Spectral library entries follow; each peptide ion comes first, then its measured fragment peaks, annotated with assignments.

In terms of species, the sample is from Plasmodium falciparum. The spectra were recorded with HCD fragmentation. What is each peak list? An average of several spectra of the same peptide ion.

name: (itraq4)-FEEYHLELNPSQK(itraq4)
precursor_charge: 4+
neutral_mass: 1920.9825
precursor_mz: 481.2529
mass_to_charge: [102.055, 110.072, 129.103, 136.076, 139.087, 145.108, 145.114, 147.113, 157.098, 167.082, 175.120, 185.093, 197.130, 199.109, 215.140, 219.150, 227.104, 228.183, 243.135, 246.194, 247.146, 251.152, 260.198, 291.216, 292.180, 298.142, 302.185, 357.179, 367.230, 378.250, 388.271, 401.266, 402.249, 404.302, 405.699, 406.244, 411.702, 419.276, 421.224, 424.697, 425.699, 453.262, 456.249, 458.314, 468.245, 495.781, 506.309, 516.294, 525.320, 532.766, 546.764, 550.267, 602.355, 603.307, 637.817, 642.400, 660.328, 672.389, 685.336, 713.331, 715.439, 819.459, 822.396, 850.391]
rel_int: [56, 697, 117, 185, 42, 287, 43, 63, 97, 43, 61, 42, 51, 57, 88, 195, 71, 81, 139, 47, 53, 45, 44, 1000, 107, 43, 102, 77, 48, 133, 129, 234, 596, 44, 56, 96, 339, 276, 57, 43, 866, 50, 59, 68, 59, 174, 230, 96, 97, 101, 699, 272, 45, 162, 67, 46, 100, 117, 82, 375, 96, 168, 49, 108]
label: ["imm E", "imm H", null, "imm Y", null, "intact tag", null, null, "int. PS-CO", "int. PS-H2O", null, "int. PS", null, null, "int. LE-CO", null, null, null, "int. LE", null, null, "int. HL", null, "y1", "b1", null, "y4^2", "int. ELN", null, null, null, "y2-H2O", "y2-NH3", null, null, null, null, "y2", "b2", null, "b5^2", null, null, null, null, null, "y3", null, null, null, "b7^2", "b3", null, "b8^2", null, null, "b9^2", null, "a4", "b4", null, null, "a5", "b5"]
Reliability: 0.99

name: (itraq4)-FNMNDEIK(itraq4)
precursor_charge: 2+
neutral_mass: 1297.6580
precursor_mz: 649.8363
mass_to_charge: [110.072, 127.087, 129.103, 133.043, 136.076, 143.103, 143.109, 145.108, 175.119, 183.113, 184.072, 201.124, 202.083, 215.140, 218.096, 228.135, 228.183, 229.119, 230.078, 245.078, 246.091, 246.157, 246.194, 262.119, 264.184, 274.152, 274.188, 289.212, 291.216, 292.179, 301.201, 359.121, 361.119, 362.254, 378.227, 388.269, 402.249, 402.295, 404.301, 406.222, 414.285, 461.264, 509.268, 515.333, 533.344, 537.263, 604.206, 613.335, 640.831, 641.326, 646.364, 728.362, 745.388, 749.302, 762.415, 766.334, 878.351, 893.457, 895.376, 990.475, 1007.499, 1136.553, 1137.541, 1154.567]
rel_int: [188, 24, 50, 18, 116, 18, 20, 458, 49, 14, 14, 36, 44, 15, 13, 15, 84, 13, 45, 25, 29, 37, 39, 29, 87, 46, 16, 26, 1000, 156, 51, 44, 22, 26, 19, 163, 37, 14, 380, 217, 13, 27, 78, 161, 231, 79, 18, 21, 36, 80, 14, 14, 35, 32, 130, 177, 23, 102, 124, 49, 155, 23, 51, 259]
label: [null, null, null, null, null, null, null, "intact tag", null, null, null, null, "int. ND-CO", null, "int. NM-CO", null, null, null, "int. ND", "int. DE", "int. NM", null, null, null, "a1", null, "y1-NH3", null, "y1", "b1", null, "int. NDE", "int. MND", null, "a2", null, null, null, "y2", "b2", null, null, "a3", "y3-H2O", "y3", "b3", null, null, "prec-H2O^2", "prec-NH3^2", null, null, "y5-NH3", "b5-NH3", "y5", "b5", "b6-NH3", "y6", "b6", null, "y7", null, null, null]
Reliability: 0.99

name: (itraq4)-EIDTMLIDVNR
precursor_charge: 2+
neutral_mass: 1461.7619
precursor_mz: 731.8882
mass_to_charge: [110.071, 136.076, 145.109, 158.092, 175.119, 187.108, 197.129, 199.181, 213.088, 214.120, 215.103, 217.082, 233.096, 246.156, 255.109, 272.136, 274.152, 289.162, 291.215, 330.113, 342.204, 346.178, 348.124, 359.242, 371.204, 387.237, 388.230, 404.265, 404.299, 420.259, 461.207, 473.246, 484.249, 486.232, 500.261, 502.264, 503.259, 559.284, 574.291, 585.300, 588.300, 599.316, 603.311, 616.342, 686.357, 690.325, 706.355, 716.342, 722.883, 729.427, 734.352, 847.436, 860.467, 917.488, 943.508, 960.521, 961.515, 1058.536, 1059.523, 1075.547, 1076.543, 1189.625, 1300.660, 1318.670]
rel_int: [161, 157, 332, 61, 330, 40, 32, 29, 29, 33, 32, 39, 34, 315, 49, 148, 620, 78, 200, 37, 43, 41, 34, 59, 89, 237, 1000, 29, 87, 32, 70, 36, 49, 65, 29, 903, 322, 49, 47, 295, 34, 30, 279, 257, 74, 39, 60, 121, 150, 297, 265, 233, 267, 39, 34, 44, 661, 50, 41, 121, 456, 368, 79, 393]
label: [null, null, "intact tag", "y1-NH3", "y1", "int. DV-CO", null, null, null, "int. VN", "int. DV", "int. DT", "int. TM", "a1", null, "y2-NH3", "b1", "y2", null, "int. DTM-H2O", "int. LID", "int. TML", "int. DTM", "a2", "y3-NH3", "b2", "y3", null, null, null, "int. IDTM", "int. MLID", "b3-H2O", "y4-NH3", null, "b3", "y4", null, null, "b4-H2O", null, "y5-NH3", "b4", "y5", null, null, "a5", "b5-H2O", "prec-H2O^2", "y6", "b5", "b6", "y7", null, "y8-H2O", "b7", "y8", "y9-H2O", "y9-NH3", "b8", "y9", "y10", null, null]
Reliability: 0.99

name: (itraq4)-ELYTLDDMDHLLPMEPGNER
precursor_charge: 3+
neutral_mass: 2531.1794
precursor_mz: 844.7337
mass_to_charge: [110.072, 129.103, 136.076, 145.108, 159.092, 175.119, 201.106, 215.140, 223.156, 225.099, 229.101, 236.067, 246.158, 251.151, 253.094, 269.125, 274.152, 291.216, 346.225, 358.143, 366.178, 384.133, 387.237, 398.168, 401.179, 404.301, 465.211, 477.131, 499.161, 512.249, 538.227, 550.301, 555.254, 572.280, 607.321, 633.338, 646.825, 651.349, 666.308, 675.313, 680.305, 688.307, 688.810, 689.311, 701.323, 727.272, 731.856, 745.853, 746.423, 764.431, 802.397, 828.321, 832.364, 879.461, 912.393, 929.416, 994.488, 1042.501, 1104.467, 1125.530, 1155.587, 1222.546, 1239.561, 1240.555]
rel_int: [637, 23, 76, 62, 21, 94, 26, 31, 32, 64, 26, 32, 53, 44, 43, 24, 99, 74, 45, 27, 32, 38, 109, 36, 20, 26, 25, 21, 24, 41, 22, 135, 113, 448, 34, 133, 22, 76, 31, 203, 36, 20, 25, 480, 39, 20, 57, 193, 39, 38, 118, 20, 46, 100, 40, 1000, 135, 286, 22, 32, 99, 25, 20, 255]
label: ["imm H", null, "imm Y", "intact tag", null, "y1", "int. PM-CO", "int. TL", "int. HL-CO", "int. DH-CO", "int. PM", null, "a1", "int. HL", "int. DH", "int. PGN", "b1", null, null, "int. PME", "int. DHL", "int. MDH", "b2", "int. EPGN", "y3-NH3", null, "y8^2", "int. DDMD", "int. DMDH", null, null, "b3", "y5-NH3", "y5", null, "b4-H2O", "y11^2", "b4", null, null, "b10-H2O^2", null, null, "b10^2", "y6", null, null, "b11^2", "b5-H2O", "b5", "b12^2", null, "y7", "b6", "y8-NH3", "y8", "b7", "y9", null, "b8", "y10", "b9-H2O", null, "b9"]
Reliability: 0.99

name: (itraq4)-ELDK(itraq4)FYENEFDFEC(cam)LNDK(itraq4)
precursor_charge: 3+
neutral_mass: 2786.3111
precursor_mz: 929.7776
mass_to_charge: [110.071, 127.086, 129.066, 129.102, 136.076, 145.109, 155.081, 167.081, 175.119, 179.048, 181.061, 183.112, 212.103, 224.102, 226.118, 226.155, 227.102, 228.182, 235.119, 246.193, 254.150, 274.152, 291.215, 323.172, 348.236, 351.165, 369.177, 387.237, 388.233, 388.268, 402.247, 404.299, 406.241, 430.243, 440.284, 447.270, 454.265, 461.269, 482.263, 502.263, 520.285, 528.802, 532.357, 542.799, 607.320, 616.341, 630.359, 633.372, 642.293, 655.336, 660.302, 664.341, 714.869, 728.863, 773.389, 793.398, 802.399, 851.404, 859.909, 886.541, 887.509, 913.490, 922.439, 946.602]
rel_int: [111, 64, 54, 66, 150, 202, 201, 90, 45, 54, 48, 62, 73, 45, 49, 67, 50, 53, 48, 78, 131, 48, 896, 68, 103, 57, 359, 70, 83, 56, 74, 83, 151, 47, 46, 131, 138, 109, 213, 551, 438, 211, 44, 173, 349, 94, 59, 370, 75, 51, 1000, 287, 71, 219, 99, 293, 73, 71, 257, 69, 227, 68, 96, 66]
label: [null, null, null, null, "imm Y", "intact tag", null, null, null, null, null, null, null, null, null, null, null, null, null, null, null, "b1", "y1", null, null, null, null, "b2", "y2-H2O", null, null, null, "y2", null, null, null, null, "b5^2", null, "b3", "y3", null, null, "b6^2", "b7^2", "y4-NH3", null, "y4", null, "b8-H2O^2", null, "b8^2", null, "b9^2", null, "y5", "b10^2", "b11-NH3^2", "b11^2", null, null, null, "y6", null]
Reliability: 0.99